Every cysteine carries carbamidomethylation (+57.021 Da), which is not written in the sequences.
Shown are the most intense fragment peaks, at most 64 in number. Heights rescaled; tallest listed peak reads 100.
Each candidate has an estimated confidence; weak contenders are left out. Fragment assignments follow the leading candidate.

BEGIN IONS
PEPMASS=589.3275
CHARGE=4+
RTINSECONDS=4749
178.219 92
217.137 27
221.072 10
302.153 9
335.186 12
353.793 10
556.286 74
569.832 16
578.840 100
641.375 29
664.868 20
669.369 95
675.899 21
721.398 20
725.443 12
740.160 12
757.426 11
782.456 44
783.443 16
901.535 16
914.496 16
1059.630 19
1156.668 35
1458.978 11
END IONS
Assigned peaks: {"internal-MLG": 302.153, "b(6)(2+)": 335.186, "b(5)": 556.286, "y(10)-H2O(2+)": 569.832, "y(10)(2+)": 578.840, "a(6)": 641.375, "y(12)(2+)": 664.868, "b(6)": 669.369, "y(13)(2+)": 721.398, "b(7)": 782.456, "y(7)": 901.535, "y(9)": 1059.630, "y(10)": 1156.668}
Shortlist:
1) RGDINLLMLGDPGTAK(+114.04)SQLLK | 0.85
2) RGDINLLMLGDPGTAKSQLLK(+114.04) | 0.05
Modifications: a diglycine remnant of ubiquitin on K16; Elemental formula: C101H176N30O32S; Error: +0.9 ppm; Backbone bonds with an ion: 8 of 20; Measured neutral mass: 2353.281 Da; Order not shown by the fragments: R1-N5, G10-D11, G13-T14, A15-K21

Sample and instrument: The origin of the sample is Homo sapiens. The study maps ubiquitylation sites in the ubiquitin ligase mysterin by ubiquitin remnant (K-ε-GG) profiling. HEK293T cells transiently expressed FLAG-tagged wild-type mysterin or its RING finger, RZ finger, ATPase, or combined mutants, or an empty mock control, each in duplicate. The peptides come from proteins digested with trypsin. The instrument was Orbitrap Fusion Lumos, and the fragmentation method was HCD.